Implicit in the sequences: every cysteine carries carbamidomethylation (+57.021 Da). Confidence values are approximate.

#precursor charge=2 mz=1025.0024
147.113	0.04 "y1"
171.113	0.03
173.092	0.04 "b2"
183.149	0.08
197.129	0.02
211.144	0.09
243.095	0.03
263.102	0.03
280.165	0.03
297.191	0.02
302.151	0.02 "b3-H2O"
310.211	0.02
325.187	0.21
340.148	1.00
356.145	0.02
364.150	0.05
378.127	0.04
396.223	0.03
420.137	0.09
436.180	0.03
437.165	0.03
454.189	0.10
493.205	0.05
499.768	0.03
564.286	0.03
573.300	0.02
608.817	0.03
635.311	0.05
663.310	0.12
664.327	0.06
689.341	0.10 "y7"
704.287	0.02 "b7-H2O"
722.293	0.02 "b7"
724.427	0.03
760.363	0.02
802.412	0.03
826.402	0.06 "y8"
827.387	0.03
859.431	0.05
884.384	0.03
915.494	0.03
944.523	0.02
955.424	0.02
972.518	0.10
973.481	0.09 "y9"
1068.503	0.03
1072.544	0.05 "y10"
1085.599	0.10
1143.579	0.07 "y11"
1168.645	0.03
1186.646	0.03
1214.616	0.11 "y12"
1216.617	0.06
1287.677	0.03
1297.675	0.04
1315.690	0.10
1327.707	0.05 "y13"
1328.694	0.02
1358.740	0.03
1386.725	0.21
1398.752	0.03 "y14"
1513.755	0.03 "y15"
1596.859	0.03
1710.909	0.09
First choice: ATFDTDALAAVFHGGEDALK - near certain, 99%
Elemental formula: C91H137N23O31
Calculated monoisotopic mass: 2047.9851 Da
Mass error: +2.5 ppm
Bonds covered: 11 of 19
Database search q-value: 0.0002
Protein match: Probable acyl-coenzyme A oxidase acox-1.5 (acox-1.5, P34355)
Protein positions: 22-41
Organism: Caenorhabditis elegans

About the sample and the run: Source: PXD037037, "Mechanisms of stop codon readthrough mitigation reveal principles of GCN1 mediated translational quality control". The study covers Caenorhabditis elegans and Homo sapiens. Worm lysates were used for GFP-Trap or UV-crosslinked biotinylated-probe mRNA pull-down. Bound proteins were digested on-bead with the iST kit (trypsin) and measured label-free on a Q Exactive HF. Enzyme used for proteolysis: trypsin. Fragmentation: HCD; instrument: Q Exactive HF.